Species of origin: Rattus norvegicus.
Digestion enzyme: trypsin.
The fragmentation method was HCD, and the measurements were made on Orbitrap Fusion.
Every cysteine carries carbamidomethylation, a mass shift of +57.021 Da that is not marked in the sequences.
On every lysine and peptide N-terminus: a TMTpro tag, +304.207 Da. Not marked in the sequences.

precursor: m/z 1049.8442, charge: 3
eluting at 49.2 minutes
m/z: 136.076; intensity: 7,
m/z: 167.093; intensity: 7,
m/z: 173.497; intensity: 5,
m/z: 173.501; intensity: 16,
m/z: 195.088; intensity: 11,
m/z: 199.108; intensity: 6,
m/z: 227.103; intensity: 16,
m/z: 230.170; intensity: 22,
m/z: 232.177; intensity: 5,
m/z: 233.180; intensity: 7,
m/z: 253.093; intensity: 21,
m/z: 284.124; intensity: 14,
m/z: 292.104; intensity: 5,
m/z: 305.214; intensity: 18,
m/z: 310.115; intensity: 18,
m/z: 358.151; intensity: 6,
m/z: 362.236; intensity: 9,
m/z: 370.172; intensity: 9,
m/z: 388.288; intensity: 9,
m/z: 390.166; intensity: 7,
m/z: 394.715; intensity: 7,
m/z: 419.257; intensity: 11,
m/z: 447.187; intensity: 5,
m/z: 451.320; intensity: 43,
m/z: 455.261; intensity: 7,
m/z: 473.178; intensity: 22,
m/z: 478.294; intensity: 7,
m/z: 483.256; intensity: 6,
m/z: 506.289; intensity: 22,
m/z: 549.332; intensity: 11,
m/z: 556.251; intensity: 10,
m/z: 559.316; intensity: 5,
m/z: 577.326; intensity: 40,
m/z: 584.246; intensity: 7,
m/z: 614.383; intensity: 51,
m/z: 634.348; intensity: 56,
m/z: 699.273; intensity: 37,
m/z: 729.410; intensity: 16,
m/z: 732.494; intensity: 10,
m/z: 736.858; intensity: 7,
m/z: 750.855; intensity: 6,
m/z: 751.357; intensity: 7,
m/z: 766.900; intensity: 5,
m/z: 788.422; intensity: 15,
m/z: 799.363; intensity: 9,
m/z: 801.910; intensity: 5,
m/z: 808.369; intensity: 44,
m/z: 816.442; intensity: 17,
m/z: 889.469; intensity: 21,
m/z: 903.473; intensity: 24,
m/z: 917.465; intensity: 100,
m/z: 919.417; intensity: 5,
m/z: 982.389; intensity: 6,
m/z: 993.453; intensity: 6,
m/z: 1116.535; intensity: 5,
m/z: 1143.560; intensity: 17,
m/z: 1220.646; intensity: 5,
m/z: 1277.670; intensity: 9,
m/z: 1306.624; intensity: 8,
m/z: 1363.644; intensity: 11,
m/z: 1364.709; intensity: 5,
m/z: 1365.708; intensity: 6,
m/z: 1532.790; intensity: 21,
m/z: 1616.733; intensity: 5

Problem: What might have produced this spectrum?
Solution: GGSAGPGEPEYGHDPASGGIFSSDYK
Confidence: confident

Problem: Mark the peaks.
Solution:
- imm(Y), 136.076
- internal-GH-CO, 167.093
- internal-GH, 195.088
- internal-EP-CO, 199.108
- internal-EP, 227.103
- internal-HD, 253.093
- internal-PGE, 284.124
- tag ion, 305.214
- internal-GHD, 310.115
- internal-YGH, 358.151
- b1+, 362.236
- internal-PASGG, 370.172
- internal-PEY, 390.166
- b2+, 419.257
- internal-PEYG, 447.187
- y1+, 451.320
- internal-YGHD, 473.178
- a3+, 478.294
- internal-PASGGI, 483.256
- b3+, 506.289
- a4+, 549.332
- b4-H2O+, 559.316
- b4+, 577.326
- internal-PEYGH, 584.246
- y2+, 614.383
- b5+, 634.348
- internal-PEYGHD, 699.273
- y3+, 729.410
- b13++, 750.855
- b13++ iso1, 751.357
- y12++, 766.900
- b7+, 788.422
- b14-H2O++, 799.363
- b14++, 808.369
- y4+, 816.442
- a8+, 889.469
- y5+, 903.473
- b8+, 917.465
- b10+, 1143.560
- y8+, 1220.646
- y9+, 1277.670
- b11+, 1306.624
- b12+, 1363.644
- y10+, 1364.709
- y10+ iso1, 1365.708
- y12+, 1532.790

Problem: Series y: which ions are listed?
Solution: y1, y2, y3, y4, y5, y8, y9, y10 and y12.